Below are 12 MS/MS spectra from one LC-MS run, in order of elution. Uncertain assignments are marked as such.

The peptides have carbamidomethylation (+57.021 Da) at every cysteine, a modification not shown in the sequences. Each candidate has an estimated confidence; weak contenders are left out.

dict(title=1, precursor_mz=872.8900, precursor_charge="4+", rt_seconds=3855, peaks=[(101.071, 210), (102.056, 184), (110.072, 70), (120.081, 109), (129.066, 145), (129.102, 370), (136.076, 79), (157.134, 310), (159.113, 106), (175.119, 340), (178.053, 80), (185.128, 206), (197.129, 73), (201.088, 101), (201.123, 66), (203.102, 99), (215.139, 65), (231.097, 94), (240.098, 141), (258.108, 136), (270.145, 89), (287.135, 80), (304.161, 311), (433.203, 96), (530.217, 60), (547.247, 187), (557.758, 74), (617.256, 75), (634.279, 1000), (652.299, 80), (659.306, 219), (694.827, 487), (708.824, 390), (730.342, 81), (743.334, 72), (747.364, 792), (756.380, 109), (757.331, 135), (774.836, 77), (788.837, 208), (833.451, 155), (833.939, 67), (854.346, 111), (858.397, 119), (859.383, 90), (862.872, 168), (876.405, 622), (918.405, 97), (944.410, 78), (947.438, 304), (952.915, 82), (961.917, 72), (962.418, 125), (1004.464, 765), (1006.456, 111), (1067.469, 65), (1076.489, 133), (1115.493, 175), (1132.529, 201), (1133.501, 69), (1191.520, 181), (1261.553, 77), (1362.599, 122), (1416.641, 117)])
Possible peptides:
  (carb)-LAEQAERYDDMATCMKAVTEQGAELSNEER [favoured, 80%]
  LAEQAERYDDMATCMK(carb)AVTEQGAELSNEER [outside chance, 10%]
From protein: 14-3-3 protein theta (YWHAQ, P27348)
Species: Homo sapiens
Assigned peaks, taking the likeliest candidate: 175.12 = y1, 304.16 = y2, 433.20 = y3, 547.25 = y4, 634.28 = y5, 747.36 = y6, 876.41 = y7, 947.44 = y8, 1132.53 = y10, 1261.55 = y11, 1362.60 = y12, 743.33 = b19+++, 287.14 = y2-NH3, 530.22 = y4-NH3, 617.26 = y5-NH3, 730.34 = y6-NH3, 858.40 = y7-H2O, 859.38 = y7-NH3, 1115.49 = y10-NH3, 557.76 = y10-H2O++, 129.10 = a1, 129.07 = int GA, 201.09 = int AE, 201.12 = int VT, 203.10 = int TE-CO, 231.10 = int TE, 240.10 = int EQ-H2O, 258.11 = int EQ, 101.07 = imm Q, 102.06 = imm E, 136.08 = imm Y

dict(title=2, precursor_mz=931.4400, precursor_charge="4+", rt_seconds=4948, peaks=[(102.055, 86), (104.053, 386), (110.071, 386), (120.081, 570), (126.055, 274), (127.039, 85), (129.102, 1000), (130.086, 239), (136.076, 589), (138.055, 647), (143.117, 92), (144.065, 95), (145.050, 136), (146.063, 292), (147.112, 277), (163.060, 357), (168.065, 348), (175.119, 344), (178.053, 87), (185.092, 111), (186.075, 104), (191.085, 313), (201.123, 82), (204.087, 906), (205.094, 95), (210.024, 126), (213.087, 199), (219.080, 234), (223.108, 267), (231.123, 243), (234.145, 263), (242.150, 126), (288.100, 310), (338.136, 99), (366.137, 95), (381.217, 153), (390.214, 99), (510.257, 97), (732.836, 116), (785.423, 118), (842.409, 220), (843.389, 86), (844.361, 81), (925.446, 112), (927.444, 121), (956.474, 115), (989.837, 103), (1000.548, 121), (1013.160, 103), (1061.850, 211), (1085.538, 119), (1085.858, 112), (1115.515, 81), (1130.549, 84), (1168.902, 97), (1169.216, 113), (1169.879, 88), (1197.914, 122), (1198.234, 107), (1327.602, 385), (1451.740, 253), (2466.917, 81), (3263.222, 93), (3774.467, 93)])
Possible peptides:
  MSSYAFFVQ(deam)TCREEHKKKHPDSSVNFAEFSK [favoured, 65%]
  MSSYAFFVQTCREEHKKKHPDSSVNFAEFSK picked at isotope +1 [outside chance, 25%]
From protein: High mobility group protein B2 (HMGB2, P26583)
Species: Homo sapiens
Assigned peaks, taking the likeliest candidate: 147.11 = y1, 234.15 = y2, 381.22 = y3, 510.26 = y4, 842.41 = y7, 1115.52 = y10, 1327.60 = y12, 732.84 = y13++, 1061.85 = y26+++, 1085.54 = y27+++, 1168.90 = y29+++, 1197.91 = y30+++, 219.08 = b2, 129.10 = y1-H2O, 130.09 = y1-NH3, 288.10 = b3-H2O, 191.09 = a2, 338.14 = int SSY, 102.06 = imm E, 104.05 = imm M, 110.07 = imm H, 120.08 = imm F, 136.08 = imm Y

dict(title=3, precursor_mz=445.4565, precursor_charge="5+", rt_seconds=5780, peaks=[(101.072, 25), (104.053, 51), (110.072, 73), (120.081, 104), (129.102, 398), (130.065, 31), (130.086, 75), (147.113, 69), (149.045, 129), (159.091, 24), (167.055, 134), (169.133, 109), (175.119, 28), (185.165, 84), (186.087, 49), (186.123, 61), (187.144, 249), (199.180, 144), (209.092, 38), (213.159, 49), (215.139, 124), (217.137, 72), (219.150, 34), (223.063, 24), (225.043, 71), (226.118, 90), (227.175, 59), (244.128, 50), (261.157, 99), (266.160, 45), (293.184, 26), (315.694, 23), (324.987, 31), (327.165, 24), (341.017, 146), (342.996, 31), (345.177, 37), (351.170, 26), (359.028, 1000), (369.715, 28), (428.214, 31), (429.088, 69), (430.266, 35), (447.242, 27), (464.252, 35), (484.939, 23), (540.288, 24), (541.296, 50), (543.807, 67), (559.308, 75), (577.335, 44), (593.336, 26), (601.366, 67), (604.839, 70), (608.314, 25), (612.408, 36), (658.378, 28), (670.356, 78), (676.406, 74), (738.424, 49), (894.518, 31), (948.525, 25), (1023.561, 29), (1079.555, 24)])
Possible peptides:
  TDKTLVLLMGKEGVHGGLINK [secure, 99%]
Molecular formula: C98H171N27O29S
Calculated mass: 2222.2457 Da
From protein: Profilin-1 (PFN1, P07737)
Species: Homo sapiens
Stretches of unproven order: T1-K3, T4-L5, G10-K11, G13-V14, G16-I19
Assigned peaks: 147.11 = y1, 261.16 = y2, 601.37 = y6, 738.42 = y7, 369.72 = y7++, 894.52 = y9, 1023.56 = y10, 604.84 = y12++, 670.36 = y13++, 447.24 = y13+++, 484.94 = y14+++, 345.18 = b3, 559.31 = b5, 658.38 = b6, 129.10 = y1-H2O, 130.09 = y1-NH3, 244.13 = y2-NH3, 327.17 = b3-H2O, 428.21 = b4-H2O, 541.30 = b5-H2O, 104.05 = imm M, 110.07 = imm H

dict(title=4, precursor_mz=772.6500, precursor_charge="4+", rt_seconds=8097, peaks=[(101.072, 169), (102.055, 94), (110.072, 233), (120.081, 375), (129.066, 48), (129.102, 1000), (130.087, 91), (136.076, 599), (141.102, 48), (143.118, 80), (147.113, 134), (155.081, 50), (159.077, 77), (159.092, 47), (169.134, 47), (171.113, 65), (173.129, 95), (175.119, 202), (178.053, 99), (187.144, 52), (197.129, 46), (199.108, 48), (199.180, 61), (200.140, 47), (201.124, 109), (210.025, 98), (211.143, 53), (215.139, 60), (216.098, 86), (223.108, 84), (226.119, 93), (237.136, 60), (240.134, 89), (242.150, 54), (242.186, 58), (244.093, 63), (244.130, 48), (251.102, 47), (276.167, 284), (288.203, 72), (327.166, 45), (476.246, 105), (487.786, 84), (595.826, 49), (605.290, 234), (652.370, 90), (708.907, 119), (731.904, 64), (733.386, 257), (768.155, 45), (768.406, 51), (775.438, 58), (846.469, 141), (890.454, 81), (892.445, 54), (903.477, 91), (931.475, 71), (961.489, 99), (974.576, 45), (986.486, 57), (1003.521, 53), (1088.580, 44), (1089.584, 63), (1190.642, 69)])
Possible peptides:
  YSQKEDKYEEEIKILTDKLKEAETR picked at isotope +1 [uncertain, 60%]
  YSQ(deam)KEDKYEEEIKILTDKLKEAETR [outside chance, 30%]
From protein: Tropomyosin alpha-3 chain (TPM3, P06753)
Species: Homo sapiens
Assigned peaks, taking the likeliest candidate: 175.12 = y1, 276.17 = y2, 476.25 = y4, 605.29 = y5, 733.39 = y6, 846.47 = y7, 974.58 = y8, 487.79 = y8++, 1089.58 = y9, 1190.64 = y10, 595.83 = y10++, 652.37 = y11++, 708.91 = y12++, 903.48 = y22+++, 251.10 = b2, 892.45 = b14++, 223.11 = a2, 768.16 = p-NH3++++, 101.07 = imm Q, 102.06 = imm E, 136.08 = imm Y, 768.41 = p-NH3++++ M+1

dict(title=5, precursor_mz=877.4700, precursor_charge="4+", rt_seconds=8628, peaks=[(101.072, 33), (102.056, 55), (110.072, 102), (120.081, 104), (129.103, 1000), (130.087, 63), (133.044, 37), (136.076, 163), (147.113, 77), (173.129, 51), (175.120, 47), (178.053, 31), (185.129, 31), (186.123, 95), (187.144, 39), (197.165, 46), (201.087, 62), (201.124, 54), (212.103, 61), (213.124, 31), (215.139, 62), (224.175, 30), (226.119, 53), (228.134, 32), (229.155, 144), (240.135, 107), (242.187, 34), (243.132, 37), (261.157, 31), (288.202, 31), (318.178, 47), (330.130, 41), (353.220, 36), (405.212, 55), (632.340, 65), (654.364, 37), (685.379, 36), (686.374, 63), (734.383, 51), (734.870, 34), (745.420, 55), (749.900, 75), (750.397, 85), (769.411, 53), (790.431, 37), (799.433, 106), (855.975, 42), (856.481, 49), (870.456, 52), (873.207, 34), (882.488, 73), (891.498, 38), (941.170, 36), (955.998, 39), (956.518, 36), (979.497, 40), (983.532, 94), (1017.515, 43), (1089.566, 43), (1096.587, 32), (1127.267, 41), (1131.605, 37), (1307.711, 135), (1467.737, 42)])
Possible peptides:
  KLELSDNRVSGGLEVLAEKCPNLTHLNLSGNK picked at isotope +1 [probable, 90%]
Molecular formula: C149H253N45O50S
Calculated mass: 3504.8359 Da
From protein: Acidic leucine-rich nuclear phosphoprotein 32 family member A (ANP32A, P39687)
Species: Homo sapiens
Stretches of unproven order: K1-L2, E3-D6, N7-R8, V9-L13, E18-K19, P21-L23, N27-L28
Assigned peaks: 147.11 = y1, 261.16 = y2, 318.18 = y3, 405.21 = y4, 632.34 = y6, 745.42 = y7, 882.49 = y8, 983.53 = y9, 1307.71 = y12, 654.36 = y12++, 1467.74 = y13, 734.38 = y13++, 242.19 = b2, 686.37 = b6, 956.52 = b8, 685.38 = b13++, 749.90 = b14++, 799.43 = b15++, 855.98 = b16++, 891.50 = b17++, 129.10 = y1-H2O, 130.09 = y1-NH3, 224.18 = b2-H2O, 353.22 = b3-H2O, 790.43 = b15-H2O++, 228.13 = int GGL, 102.06 = imm E, 110.07 = imm H, 133.04 = imm C(cam), 750.40 = b14++ M+1, 856.48 = b16++ M+1

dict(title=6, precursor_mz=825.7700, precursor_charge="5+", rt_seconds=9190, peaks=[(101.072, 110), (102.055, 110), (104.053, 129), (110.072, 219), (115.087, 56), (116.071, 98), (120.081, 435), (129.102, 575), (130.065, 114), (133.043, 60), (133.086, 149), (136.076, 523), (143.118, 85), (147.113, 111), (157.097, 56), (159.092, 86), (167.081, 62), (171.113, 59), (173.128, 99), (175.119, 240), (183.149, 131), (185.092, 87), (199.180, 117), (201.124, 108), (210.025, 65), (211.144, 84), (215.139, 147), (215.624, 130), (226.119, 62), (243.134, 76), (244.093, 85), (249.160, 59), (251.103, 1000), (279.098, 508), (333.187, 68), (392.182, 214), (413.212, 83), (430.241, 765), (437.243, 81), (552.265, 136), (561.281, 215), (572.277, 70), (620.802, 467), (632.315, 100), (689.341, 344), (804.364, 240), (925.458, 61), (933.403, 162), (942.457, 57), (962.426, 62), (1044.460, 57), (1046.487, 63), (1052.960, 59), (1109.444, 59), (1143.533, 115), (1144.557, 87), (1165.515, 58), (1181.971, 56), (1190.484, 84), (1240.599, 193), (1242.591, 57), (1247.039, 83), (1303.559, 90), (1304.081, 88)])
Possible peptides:
  DYLLCDYNRDGDSYRSPWSNKYDPPLEDGAMPSAR picked at isotope +1 [probable, 85%]
Molecular formula: C178H259N49O61S2
Calculated mass: 4122.8112 Da
From protein: F-actin-capping protein subunit beta (CAPZB, P47756)
Species: Homo sapiens
Stretches of unproven order: D1-Y2, L4-K21, Y22-D23, S33-A34
Assigned peaks: 175.12 = y1, 333.19 = y3, 430.24 = y4, 215.62 = y4++, 561.28 = y5, 632.32 = y6, 689.34 = y7, 804.36 = y8, 933.40 = y9, 1046.49 = y10, 572.28 = y11++, 1240.60 = y12, 620.80 = y12++, 279.10 = b2, 392.18 = b3, 1303.56 = b21++, 413.21 = y4-NH3, 251.10 = a2, 157.10 = int SP-CO, 167.08 = int SP-H2O, 183.15 = int PL-CO, 185.09 = int SP, 211.14 = int PL, 215.14 = int LE-CO, 243.13 = int LE, 244.09 = int DGA, 437.24 = int PPLE, 552.27 = int PPLED, 102.06 = imm E, 104.05 = imm M, 133.04 = imm C(cam), 136.08 = imm Y, 159.09 = imm W

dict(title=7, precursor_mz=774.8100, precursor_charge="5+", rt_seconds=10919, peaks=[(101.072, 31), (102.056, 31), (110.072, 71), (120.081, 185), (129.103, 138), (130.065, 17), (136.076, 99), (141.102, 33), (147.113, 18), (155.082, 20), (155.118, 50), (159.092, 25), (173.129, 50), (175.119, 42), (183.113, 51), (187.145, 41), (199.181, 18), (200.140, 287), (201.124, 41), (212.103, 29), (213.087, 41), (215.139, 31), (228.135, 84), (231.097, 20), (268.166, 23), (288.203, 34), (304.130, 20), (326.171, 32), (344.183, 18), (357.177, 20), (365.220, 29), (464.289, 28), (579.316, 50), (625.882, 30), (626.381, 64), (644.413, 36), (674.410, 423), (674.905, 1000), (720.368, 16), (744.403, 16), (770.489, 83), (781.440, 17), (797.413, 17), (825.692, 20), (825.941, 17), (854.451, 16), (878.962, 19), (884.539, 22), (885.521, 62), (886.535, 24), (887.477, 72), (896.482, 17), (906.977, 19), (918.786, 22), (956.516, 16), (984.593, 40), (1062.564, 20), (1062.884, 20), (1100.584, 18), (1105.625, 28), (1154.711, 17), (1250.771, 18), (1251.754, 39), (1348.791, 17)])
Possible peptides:
  NIETIIN(deam)TFHQYSVKLGHPDTLNQGEFKELVRK [uncertain, 45%]
  NIETIINTFHQ(deam)YSVKLGHPDTLNQGEFKELVRK [outside chance, 30%]
  NIETIINTFHQYSVKLGHPDTLNQGEFKELVRK picked at isotope +1 [outside chance, 15%]
From protein: Protein S100-A9 (S100A9, P06702)
Species: Homo sapiens
Assigned peaks, taking the likeliest candidate: 147.11 = y1, 644.41 = y5, 781.44 = y13++, 887.48 = y15++, 1062.88 = y27+++, 1100.58 = y28+++, 228.14 = b2, 357.18 = b3, 129.10 = y1-H2O, 878.96 = y15-NH3++, 200.14 = a2, 326.17 = int IET-H2O, 344.18 = int IET, 101.07 = imm Q, 102.06 = imm E, 110.07 = imm H, 120.08 = imm F, 136.08 = imm Y

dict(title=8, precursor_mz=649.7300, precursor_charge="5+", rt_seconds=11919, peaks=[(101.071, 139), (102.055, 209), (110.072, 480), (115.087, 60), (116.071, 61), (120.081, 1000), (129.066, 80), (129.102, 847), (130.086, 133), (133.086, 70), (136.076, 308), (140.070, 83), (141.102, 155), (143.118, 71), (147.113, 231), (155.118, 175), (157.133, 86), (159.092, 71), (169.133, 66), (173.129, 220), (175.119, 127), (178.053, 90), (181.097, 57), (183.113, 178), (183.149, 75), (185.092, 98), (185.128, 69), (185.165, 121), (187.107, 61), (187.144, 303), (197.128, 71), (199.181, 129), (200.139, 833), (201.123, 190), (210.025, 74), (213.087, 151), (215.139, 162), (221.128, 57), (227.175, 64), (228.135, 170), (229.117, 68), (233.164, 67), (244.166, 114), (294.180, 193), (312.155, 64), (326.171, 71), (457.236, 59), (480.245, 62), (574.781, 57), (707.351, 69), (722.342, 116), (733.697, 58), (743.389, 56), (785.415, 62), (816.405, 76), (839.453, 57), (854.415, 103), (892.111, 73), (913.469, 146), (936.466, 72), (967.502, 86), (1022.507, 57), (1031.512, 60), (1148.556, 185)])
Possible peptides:
  NIETIINTFHQ(deam)YSVKLGHPDTLNQGEFK [favoured, 65%]
  NIETIIN(deam)TFHQYSVKLGHPDTLNQGEFK [outside chance, 15%]
  N(deam)IETIINTFHQYSVKLGHPDTLNQGEFK [outside chance, 5%]
From protein: Protein S100-A9 (S100A9, P06702)
Species: Homo sapiens
Assigned peaks, taking the likeliest candidate: 147.11 = y1, 294.18 = y2, 480.25 = y4, 722.34 = y6, 936.47 = y8, 1148.56 = y10, 574.78 = y10++, 1031.51 = y18++, 733.70 = y19+++, 816.41 = y21+++, 854.42 = y22+++, 892.11 = y23+++, 228.14 = b2, 129.10 = y1-H2O, 130.09 = y1-NH3, 1022.51 = y18-H2O++, 200.14 = a2, 185.09 = int PD-CO, 187.11 = int SV, 187.14 = int TI-CO, 197.13 = int TI-H2O, 199.18 = int II-CO, 213.09 = int PD, 215.14 = int TI, 227.18 = int II, 457.24 = int TLNQ, 101.07 = imm Q, 102.06 = imm E, 110.07 = imm H, 120.08 = imm F, 136.08 = imm Y

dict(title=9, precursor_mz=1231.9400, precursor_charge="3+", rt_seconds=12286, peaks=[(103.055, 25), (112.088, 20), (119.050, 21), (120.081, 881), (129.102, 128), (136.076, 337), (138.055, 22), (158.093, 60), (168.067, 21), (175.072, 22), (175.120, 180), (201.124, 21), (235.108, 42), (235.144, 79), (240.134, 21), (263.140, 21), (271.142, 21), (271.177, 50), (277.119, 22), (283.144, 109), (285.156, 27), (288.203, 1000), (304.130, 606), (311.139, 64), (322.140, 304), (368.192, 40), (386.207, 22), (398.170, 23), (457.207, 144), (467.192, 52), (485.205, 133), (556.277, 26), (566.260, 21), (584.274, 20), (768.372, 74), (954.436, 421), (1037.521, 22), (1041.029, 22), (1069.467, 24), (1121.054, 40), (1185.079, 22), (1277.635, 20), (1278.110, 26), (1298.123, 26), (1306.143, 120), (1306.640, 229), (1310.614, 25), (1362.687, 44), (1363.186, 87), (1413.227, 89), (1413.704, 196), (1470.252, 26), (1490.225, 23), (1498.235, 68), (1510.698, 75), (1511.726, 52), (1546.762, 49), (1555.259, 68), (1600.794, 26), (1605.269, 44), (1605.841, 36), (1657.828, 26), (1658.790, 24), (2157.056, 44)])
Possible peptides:
  SSFYVNGLTLGGQKCSVIRDSLLQDGEFSMDLR picked at isotope +1 [probable, 90%]
Molecular formula: C159H254N44O53S2
Calculated mass: 3691.7974 Da
From protein: Profilin-1 (PFN1, P07737)
Species: Homo sapiens
Stretches of unproven order: G7-L8, G12-Q13, S16-D20, S21-L22, L23-Q24, G26-E27, F28-D31
Assigned peaks: 175.12 = y1, 288.20 = y2, 768.37 = y6, 954.44 = y8, 1069.47 = y9, 1310.61 = y11, 1510.70 = y13, 1041.03 = y18++, 1121.05 = y19++, 1185.08 = y20++, 1277.64 = y22++, 1306.14 = y23++, 1362.69 = y24++, 1413.23 = y25++, 1498.24 = y27++, 1555.26 = y28++, 175.07 = b2, 322.14 = b3, 485.21 = b4, 584.27 = b5, 158.09 = y1-NH3, 271.18 = y2-NH3, 386.21 = y3-NH3, 1546.76 = y28-NH3++, 304.13 = b3-H2O, 467.19 = b4-H2O, 566.26 = b5-H2O, 1306.64 = b13-H2O, 457.21 = a4, 556.28 = a5, 201.12 = int SL, 235.11 = int SF, 235.14 = int YV-CO, 263.14 = int YV, 271.14 = int VNG, 277.12 = int EF, 283.14 = int FY-CO, 285.16 = int NGL, 311.14 = int FY, 398.17 = int SFY, 112.09 = imm R-NH3, 120.08 = imm F, 136.08 = imm Y, 1363.19 = y24++ M+1

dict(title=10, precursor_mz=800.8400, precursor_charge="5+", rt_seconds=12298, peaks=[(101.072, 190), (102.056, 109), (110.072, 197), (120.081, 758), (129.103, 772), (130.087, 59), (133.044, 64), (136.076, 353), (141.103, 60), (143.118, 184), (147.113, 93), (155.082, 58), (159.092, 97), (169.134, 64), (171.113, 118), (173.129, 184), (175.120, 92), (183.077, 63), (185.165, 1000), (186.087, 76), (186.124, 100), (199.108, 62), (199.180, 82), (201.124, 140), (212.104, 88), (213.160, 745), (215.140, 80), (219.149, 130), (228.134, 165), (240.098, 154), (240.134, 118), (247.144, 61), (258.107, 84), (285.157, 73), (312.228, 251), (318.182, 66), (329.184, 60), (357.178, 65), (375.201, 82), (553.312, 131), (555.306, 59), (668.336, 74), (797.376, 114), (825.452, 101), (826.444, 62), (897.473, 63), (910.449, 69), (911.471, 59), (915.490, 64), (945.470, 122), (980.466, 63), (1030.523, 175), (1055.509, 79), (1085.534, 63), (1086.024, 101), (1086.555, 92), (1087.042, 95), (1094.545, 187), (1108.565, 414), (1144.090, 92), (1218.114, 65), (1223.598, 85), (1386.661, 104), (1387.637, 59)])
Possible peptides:
  LVVLGSGGVGKSALTVQFVQGIFVEKYDPTIEDSYRK [probable, 90%]
Molecular formula: C183H291N45O55
Calculated mass: 3999.1357 Da
Stretches of unproven order: L1-V2, L4-F18, G21-I22, F23-K26, P29-I31, S34-R36
Assigned peaks: 147.11 = y1, 553.31 = y4, 668.34 = y5, 797.38 = y6, 1108.57 = y9, 1223.60 = y10, 1386.66 = y11, 945.47 = y15++, 1030.52 = y17++, 1094.55 = y18++, 1144.09 = y19++, 213.16 = b2, 312.23 = b3, 129.10 = y1-H2O, 130.09 = y1-NH3, 1085.53 = y18-H2O++, 1086.02 = y18-NH3++, 185.17 = a2, 143.12 = int LG-CO, 171.11 = int LG, 173.13 = int TV-CO, 186.09 = int QG, 186.12 = int GK, 199.11 = int PT, 201.12 = int TV, 215.14 = int LT, 219.15 = int FV-CO, 228.13 = int VQ, 247.14 = int FV, 285.16 = int VQG, 318.18 = int GIF, 329.18 = int TVQ, 375.20 = int VQF, 101.07 = imm Q, 102.06 = imm E, 120.08 = imm F, 136.08 = imm Y

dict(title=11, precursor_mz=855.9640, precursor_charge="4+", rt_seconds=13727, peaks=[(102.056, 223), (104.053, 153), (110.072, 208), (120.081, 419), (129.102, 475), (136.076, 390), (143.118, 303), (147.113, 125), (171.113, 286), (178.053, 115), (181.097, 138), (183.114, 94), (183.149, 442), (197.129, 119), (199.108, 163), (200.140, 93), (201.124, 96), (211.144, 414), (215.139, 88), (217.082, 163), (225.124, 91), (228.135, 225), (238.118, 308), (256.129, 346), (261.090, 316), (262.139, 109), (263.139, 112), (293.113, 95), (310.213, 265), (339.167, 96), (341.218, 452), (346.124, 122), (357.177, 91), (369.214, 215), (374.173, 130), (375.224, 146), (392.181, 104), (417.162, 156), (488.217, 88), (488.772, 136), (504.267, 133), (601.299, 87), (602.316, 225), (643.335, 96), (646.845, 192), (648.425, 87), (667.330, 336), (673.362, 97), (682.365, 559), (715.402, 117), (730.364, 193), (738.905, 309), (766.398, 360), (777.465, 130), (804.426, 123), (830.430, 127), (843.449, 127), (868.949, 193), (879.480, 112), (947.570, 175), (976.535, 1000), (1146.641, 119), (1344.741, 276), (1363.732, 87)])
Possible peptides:
  GIVKHLEGLSEEAIMELNLPTGIPIVYELDK [secure, 99%]
Molecular formula: C155H254N36O48S
Calculated mass: 3419.8262 Da
From protein: Phosphoglycerate mutase 1 (PGAM1, P18669)
Species: Homo sapiens
Stretches of unproven order: G1-I2, V3-L6, G8-L9, S10-E12, L17-L19, P20-T21, G22-I23
Assigned peaks: 147.11 = y1, 262.14 = y2, 375.22 = y3, 504.27 = y4, 667.33 = y5, 766.40 = y6, 879.48 = y7, 976.54 = y8, 488.77 = y8++, 1146.64 = y10, 1344.74 = y12, 171.11 = b2, 648.43 = b6, 777.47 = b7, 947.57 = b9, 646.85 = b12++, 1363.73 = b13, 682.37 = b13++, 738.91 = b14++, 804.43 = b15++, 868.95 = b16++, 129.10 = y1-H2O, 673.36 = b13-H2O++, 143.12 = a2, 181.10 = int PT-H2O, 183.11 = int LS-H2O, 183.15 = int LP-CO, 199.11 = int PT, 200.14 = int LN-CO, 201.12 = int LS, 211.14 = int LP, 217.08 = int SE, 228.14 = int LN, 238.12 = int PTG-H2O, 256.13 = int PTG, 261.09 = int ME, 263.14 = int VY, 293.11 = int YE, 310.21 = int PIV, 339.17 = int ELN-H2O, 341.22 = int LNL, 346.12 = int SEE, 357.18 = int ELN, 369.21 = int LPTG, 374.17 = int IME, 392.18 = int VYE, 417.16 = int SEEA, 488.22 = int MELN, 602.32 = int PIVYE, 715.40 = int PIVYEL, 102.06 = imm E, 104.05 = imm M, 110.07 = imm H, 136.08 = imm Y

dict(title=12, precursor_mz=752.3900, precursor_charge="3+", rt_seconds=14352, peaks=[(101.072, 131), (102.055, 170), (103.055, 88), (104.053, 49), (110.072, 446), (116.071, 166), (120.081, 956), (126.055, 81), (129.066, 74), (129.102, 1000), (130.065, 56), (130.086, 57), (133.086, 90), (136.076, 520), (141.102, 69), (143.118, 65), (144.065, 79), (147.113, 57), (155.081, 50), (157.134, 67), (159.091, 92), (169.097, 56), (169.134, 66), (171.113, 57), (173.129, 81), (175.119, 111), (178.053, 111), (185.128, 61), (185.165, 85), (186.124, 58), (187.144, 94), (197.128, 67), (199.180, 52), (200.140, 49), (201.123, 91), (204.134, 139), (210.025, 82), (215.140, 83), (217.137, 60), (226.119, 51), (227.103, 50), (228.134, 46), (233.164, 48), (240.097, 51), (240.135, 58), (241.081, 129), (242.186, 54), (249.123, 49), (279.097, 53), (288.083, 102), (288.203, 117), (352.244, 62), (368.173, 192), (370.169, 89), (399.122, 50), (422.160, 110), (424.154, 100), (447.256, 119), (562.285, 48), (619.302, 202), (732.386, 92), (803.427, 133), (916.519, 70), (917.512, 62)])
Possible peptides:
  (ac)-TDGDYDYLIKLLALGDSGVGK [probable, 90%]
Molecular formula: C101H159N23O35
Calculated mass: 2254.1369 Da
From protein: Ras-related protein Rab-27B (RAB27B, O00194)
Species: Homo sapiens
Stretches of unproven order: D2-L11, S17-V19
Assigned peaks: 147.11 = y1, 204.13 = y2, 447.26 = y5, 562.29 = y6, 619.30 = y7, 732.39 = y8, 803.43 = y9, 916.52 = y10, 144.07 = b1, 129.10 = y1-H2O, 130.09 = y1-NH3, 186.12 = y2-H2O, 241.08 = b2-H2O, 116.07 = a1, 288.08 = int DGD, 136.08 = imm Y

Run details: The sample under study is from Homo sapiens. Experimental condition: material: peripheral blood mononuclear cells; treatment: inflammatory stimulation; extract: cytoplasmic protein fraction; method: Q Exactive, shotgun LC-MS/MS. Protease for the digest: trypsin. Fragmentation | HCD.